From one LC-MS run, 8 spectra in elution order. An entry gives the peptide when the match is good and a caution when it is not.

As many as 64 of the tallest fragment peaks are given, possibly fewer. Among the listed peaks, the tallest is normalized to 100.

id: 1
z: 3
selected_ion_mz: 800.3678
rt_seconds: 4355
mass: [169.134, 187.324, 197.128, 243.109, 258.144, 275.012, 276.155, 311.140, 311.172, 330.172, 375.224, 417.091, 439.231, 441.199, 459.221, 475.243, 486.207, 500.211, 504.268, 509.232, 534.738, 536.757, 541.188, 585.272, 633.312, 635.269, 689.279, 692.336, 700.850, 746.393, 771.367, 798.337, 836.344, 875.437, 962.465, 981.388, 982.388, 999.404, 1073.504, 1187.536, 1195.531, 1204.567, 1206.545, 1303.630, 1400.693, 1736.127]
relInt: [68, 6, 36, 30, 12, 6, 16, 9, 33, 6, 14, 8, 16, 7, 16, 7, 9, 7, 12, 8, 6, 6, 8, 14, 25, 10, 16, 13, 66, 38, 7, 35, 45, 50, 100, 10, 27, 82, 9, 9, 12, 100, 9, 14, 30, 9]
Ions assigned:
276.155  y2 +EK
375.224  y3 +V
504.268  y4 +E
633.312  y5 +E
746.393  y6 +I
875.437  y7 +E
962.465  y8 +S
1204.567  y10 +NQ
1303.630  y11 +V
1400.693  y12 +P
700.850  y12^2
330.172  b3 +SNK
459.221  b4 +E
689.279  b6 +N(+0.98)D
836.344  b7 +F
999.404  b8 +Y
500.211  b8^2
1195.531  b10 +PV
258.144  y2-H2O
1073.504  y9-NH3
536.757  y9-H2O^2
1187.536  y10-NH3
692.336  y12-NH3^2
981.388  b8-H2O
982.388  b8-NH3
169.134  int PV-CO
197.128  int PV
243.109  int NQ
311.140  int FY
311.172  int PVN
439.231  int PVNQ
What it could be:
#1 SNKEN(+0.98)DFYPVNQSEIEEVEK	strong, 85%
#2 SN(+0.98)KENDFYPVNQSEIEEVEK	very weak, 10%
Localization is not certain.
Mods: deamidation on N5
Chemical formula: C103H155N25O41
Mass error: +0.1 ppm
Neutral mass: 2398.082 Da
Order not fixed by the main ion series: S1-K3, N5-D6, N11-Q12, E19-K20

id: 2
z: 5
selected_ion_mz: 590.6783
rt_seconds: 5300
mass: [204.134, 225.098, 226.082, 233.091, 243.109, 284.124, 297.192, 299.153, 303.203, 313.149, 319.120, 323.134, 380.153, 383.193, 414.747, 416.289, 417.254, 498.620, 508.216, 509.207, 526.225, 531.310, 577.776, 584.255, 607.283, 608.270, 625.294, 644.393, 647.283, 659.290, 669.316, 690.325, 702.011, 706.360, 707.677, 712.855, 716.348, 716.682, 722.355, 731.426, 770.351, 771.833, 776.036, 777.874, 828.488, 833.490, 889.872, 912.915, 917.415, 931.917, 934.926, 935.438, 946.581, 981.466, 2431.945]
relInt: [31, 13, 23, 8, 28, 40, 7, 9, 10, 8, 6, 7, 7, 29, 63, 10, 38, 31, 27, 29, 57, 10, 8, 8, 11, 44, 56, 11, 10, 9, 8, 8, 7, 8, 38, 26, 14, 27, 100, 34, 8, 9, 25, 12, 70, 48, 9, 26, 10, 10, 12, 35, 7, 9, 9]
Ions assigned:
204.134  y2 +GK
303.203  y3 +V
416.289  y4 +L
531.310  y5 +D
644.393  y6 +L
731.426  y7 +S
828.488  y8 +P
414.747  y8^2
712.855  y14^2
934.926  y17^2 +WEE
722.355  y20^3 +PAK
243.109  b2 +QN
526.225  b5 +PGE
625.294  b6 +V
225.098  b2-H2O
226.082  b2-NH3
323.134  b3-NH3
380.153  b4-NH3
508.216  b5-H2O
509.207  b5-NH3
607.283  b6-H2O
608.270  b6-NH3
284.124  int PGE
297.192  int PAK
383.193  int PGEV
What it could be:
#1 QNPGEVC(+57.02)PAKWEEGGETLTPSLDLVGK plus a calcium ion in place of two protons (+37.947 Da), site not determined	strong, 90%
Neutral mass: 2948.355 Da

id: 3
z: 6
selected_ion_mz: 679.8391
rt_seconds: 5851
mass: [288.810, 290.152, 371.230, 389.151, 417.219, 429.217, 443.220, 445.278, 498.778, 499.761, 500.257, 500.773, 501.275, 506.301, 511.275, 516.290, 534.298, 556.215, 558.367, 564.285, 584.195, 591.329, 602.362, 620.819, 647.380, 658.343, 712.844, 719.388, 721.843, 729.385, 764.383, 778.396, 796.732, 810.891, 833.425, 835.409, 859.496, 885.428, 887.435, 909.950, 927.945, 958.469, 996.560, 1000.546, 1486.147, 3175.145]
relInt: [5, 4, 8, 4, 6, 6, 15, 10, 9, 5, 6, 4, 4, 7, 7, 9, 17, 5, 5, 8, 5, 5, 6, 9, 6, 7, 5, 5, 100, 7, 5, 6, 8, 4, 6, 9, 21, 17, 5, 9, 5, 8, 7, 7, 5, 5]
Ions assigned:
445.278  y4
558.367  y5 +L
859.496  y8 +SDV
996.560  y9 +H
498.778  y9^2
620.819  y11^2 +DE
721.843  y13^2 +SD
778.396  y14^2 +L
835.409  y15^2 +N
927.945  y17^2 +GQ
764.383  y21^3
796.732  y22^3 +P
534.298  b5
647.380  b6 +L
371.230  y3-NH3
712.844  y13-H2O^2
417.219  b4-H2O
516.290  b5-H2O
506.301  a5
591.329  int PHVTVG
What it could be:
#1 LYTGVLAGEQEYNFVPHVTVGQNLSDDEHSDVLGQLK via the M+2 peak	strong, 85%
#2 something unlisted	very weak, 15%
Mods: none
Chemical formula: C180H275N47O61
Neutral mass: 4072.991 Da (M+2 peak)
Order not fixed by the main ion series: L1-V5, A7-V15, H17-V20, G21-Q22, S25-D26, D27-E28, S30-V32, G34-K37

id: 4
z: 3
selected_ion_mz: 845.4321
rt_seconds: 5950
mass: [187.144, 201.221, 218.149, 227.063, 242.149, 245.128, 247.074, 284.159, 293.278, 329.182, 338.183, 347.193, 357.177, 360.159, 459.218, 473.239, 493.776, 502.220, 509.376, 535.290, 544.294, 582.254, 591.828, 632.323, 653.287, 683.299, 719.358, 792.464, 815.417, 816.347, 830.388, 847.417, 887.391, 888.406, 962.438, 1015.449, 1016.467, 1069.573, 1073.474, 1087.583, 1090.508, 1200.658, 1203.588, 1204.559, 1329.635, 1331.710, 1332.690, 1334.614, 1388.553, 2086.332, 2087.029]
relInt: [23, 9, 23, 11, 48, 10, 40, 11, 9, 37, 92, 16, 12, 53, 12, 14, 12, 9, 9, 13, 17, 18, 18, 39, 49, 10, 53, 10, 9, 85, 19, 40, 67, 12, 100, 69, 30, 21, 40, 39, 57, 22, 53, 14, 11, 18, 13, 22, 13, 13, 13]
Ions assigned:
218.149  y2 +AK
347.193  y3 +E
632.323  y6 +GDI
719.358  y7 +S
847.417  y8 +Q
962.438  y9 +D
1090.508  y10 +Q
1203.588  y11 +L
1334.614  y12 +M
242.149  b3 +GIA
329.182  b4 +S
493.776  b10^2
1087.583  b11 +T
544.294  b11^2
1200.658  b12 +L
1331.710  b13 +M
830.388  y8-NH3
1073.474  y10-NH3
1069.573  b11-H2O
535.290  b11-H2O^2
591.828  b12-H2O^2
245.128  int PF
357.177  int LQD
What it could be:
#1 GIASN(+0.98)GKPFLTLMLQDQSGDIEAK	moderate, 80%
#2 something unlisted	very weak, 20%
Neutral mass: 2533.274 Da

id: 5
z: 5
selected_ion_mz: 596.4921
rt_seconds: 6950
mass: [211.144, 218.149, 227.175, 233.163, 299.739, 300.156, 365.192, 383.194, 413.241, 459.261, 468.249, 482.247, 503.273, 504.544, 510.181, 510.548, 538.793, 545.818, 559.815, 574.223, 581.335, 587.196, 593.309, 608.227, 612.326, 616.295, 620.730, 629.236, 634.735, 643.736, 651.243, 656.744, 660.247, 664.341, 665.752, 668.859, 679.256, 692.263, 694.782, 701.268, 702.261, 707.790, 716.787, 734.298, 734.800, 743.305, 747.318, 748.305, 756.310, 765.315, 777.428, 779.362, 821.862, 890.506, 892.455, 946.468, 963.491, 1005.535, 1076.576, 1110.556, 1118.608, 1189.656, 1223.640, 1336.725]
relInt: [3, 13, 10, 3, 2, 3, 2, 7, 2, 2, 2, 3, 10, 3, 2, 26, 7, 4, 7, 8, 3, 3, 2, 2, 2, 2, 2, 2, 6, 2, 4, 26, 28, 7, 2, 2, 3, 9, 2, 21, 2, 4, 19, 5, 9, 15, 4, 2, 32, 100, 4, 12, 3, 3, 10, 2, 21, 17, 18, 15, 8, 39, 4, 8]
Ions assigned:
218.149  y2 +AK
574.223  y10^2
660.247  y12^2 +GD
716.787  y13^2 +I
765.315  y14^2 +P
821.862  y15^2 +L
227.175  b2 +LI
413.241  b4 +GE
777.428  b7 +LNH
890.506  b8 +I
1005.535  b9 +D
503.273  b9^2
1118.608  b10 +L
559.815  b10^2
1189.656  b11 +A
1336.725  b12 +F
668.859  b12^2
651.243  y12-H2O^2
707.790  y13-H2O^2
756.310  y14-H2O^2
211.144  int LP
300.156  int IGE
365.192  int LNH
383.194  int PIGD
What it could be:
#1 LIGELNHIDLAFLPIGDNFTMGPEDAK plus a calcium ion in place of two protons (+37.947 Da), site not determined	strong, 90%
Neutral mass: 2977.424 Da

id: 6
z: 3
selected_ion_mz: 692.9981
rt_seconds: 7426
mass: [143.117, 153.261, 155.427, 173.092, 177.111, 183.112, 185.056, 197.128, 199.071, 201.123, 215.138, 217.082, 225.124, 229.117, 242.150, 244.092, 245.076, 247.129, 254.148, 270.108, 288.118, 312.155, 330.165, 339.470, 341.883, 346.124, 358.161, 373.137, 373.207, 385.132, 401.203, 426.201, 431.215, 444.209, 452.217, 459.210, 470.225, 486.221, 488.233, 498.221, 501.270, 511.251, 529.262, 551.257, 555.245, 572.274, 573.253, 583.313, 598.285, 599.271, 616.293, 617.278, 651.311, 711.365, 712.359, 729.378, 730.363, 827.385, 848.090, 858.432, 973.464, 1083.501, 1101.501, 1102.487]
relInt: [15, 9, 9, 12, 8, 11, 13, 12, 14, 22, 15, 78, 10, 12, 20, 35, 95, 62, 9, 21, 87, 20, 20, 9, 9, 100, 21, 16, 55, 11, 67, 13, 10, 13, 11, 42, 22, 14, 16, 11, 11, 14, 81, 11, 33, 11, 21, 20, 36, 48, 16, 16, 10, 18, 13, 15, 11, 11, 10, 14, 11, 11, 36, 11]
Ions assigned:
247.129  y2 +ID
173.092  b2 +AT
288.118  b3 +D
401.203  b4 +L
529.262  b5 +Q
616.293  b6 +S
729.378  b7 +I
1101.501  b10 +QDE
229.117  y2-H2O
358.161  y3-H2O
270.108  b3-H2O
511.251  b5-H2O
598.285  b6-H2O
599.271  b6-NH3
711.365  b7-H2O
1083.501  b10-H2O
373.207  a4
501.270  a5
312.155  int TDL-H2O
330.165  int TDL
346.124  int TDE
373.137  int QDE
444.209  int DLQS
459.210  int LTDE
486.221  int IQDE
What it could be:
#1 ATDLQSIQDEISALTDEID	strong, 90%
Mods: none
Chemical formula: C86H141N21O38
Mass error: -1.0 ppm
Neutral mass: 2075.972 Da
Order not fixed by the main ion series: A1-T2, Q8-E10, I11-E17, I18-D19

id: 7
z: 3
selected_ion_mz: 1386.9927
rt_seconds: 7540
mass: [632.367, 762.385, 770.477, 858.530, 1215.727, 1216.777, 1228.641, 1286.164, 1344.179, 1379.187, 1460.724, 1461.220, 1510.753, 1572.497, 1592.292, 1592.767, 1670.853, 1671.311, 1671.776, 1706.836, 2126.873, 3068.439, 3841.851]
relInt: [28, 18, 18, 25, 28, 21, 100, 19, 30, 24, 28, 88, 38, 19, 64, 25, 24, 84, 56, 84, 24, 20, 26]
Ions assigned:
632.367  y6
858.530  y8 +LL
1215.727  y11 +MLI
1228.641  y21^2
1286.164  y22^2 +D
1379.187  y24^2 +AD
1460.724  y25^2 +Y
1461.220  y25^2 13C
What it could be:
#1 EEVSDWAGTYVYADDPEVEDDRVWDMLILLSGIDLK via the M+2 peak	weak, 60%
#2 something unlisted	weak, 40%
Neutral mass: 4157.956 Da (M+2 peak)

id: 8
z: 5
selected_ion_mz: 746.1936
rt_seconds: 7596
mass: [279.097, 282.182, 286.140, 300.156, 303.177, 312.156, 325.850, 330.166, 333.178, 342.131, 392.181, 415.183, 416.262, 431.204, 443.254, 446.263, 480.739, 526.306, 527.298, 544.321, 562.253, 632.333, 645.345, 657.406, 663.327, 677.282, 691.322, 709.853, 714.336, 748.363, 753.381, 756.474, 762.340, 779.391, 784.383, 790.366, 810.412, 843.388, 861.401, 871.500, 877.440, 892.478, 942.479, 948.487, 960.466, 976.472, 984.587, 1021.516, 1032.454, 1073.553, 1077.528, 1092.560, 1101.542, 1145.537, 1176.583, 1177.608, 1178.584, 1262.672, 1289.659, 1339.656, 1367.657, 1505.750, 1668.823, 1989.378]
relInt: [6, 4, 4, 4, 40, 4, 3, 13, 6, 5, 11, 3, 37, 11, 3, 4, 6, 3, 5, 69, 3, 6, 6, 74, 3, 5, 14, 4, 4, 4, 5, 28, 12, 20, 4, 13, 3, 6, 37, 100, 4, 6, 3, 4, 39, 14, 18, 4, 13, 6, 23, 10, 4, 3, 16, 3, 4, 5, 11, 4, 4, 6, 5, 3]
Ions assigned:
303.177  y3 +GAR
416.262  y4 +I
544.321  y5 +Q
657.406  y6 +I
756.474  y7 +V
871.500  y8 +D
984.587  y9 +I
1262.672  y11 +DY
286.140  b3 +VAD
415.183  b4 +E
562.253  b5 +F
677.282  b6 +D
790.366  b7 +L
861.401  b8 +A
960.466  b9 +V
1073.553  b10 +I
1289.659  b24^2
527.298  y5-NH3
843.388  b8-H2O
279.097  int DY
300.156  int DLA
312.156  int ISE-H2O
330.166  int ISE
392.181  int LDY
443.254  int ISEI
What it could be:
#1 VADEFDLAVISEIVTPAHIEEALDYIDVIQIGAR via the M+2 peak	very strong, 99%
Mods: none
Chemical formula: C168H266N40O55
Neutral mass: 3725.932 Da (M+2 peak)
Order not fixed by the main ion series: V1-D3, S11-L23, G32-R34

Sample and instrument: The study covers Escherichia coli and Bacillus subtilis subsp. subtilis 6051-HGW. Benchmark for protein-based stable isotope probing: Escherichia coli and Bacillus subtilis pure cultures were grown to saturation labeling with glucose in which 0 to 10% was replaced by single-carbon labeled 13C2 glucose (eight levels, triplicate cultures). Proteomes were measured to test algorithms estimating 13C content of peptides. Sample details: strain: ATCC 6051; material: cells; medium: Bacillus minimal medium with glucose; treatment: glucose-2-13C labeling; dose: 0% 13C2 glucose (natural abundance). The proteins underwent trypsin digestion. Which instrument and fragmentation? Q Exactive Plus and HCD.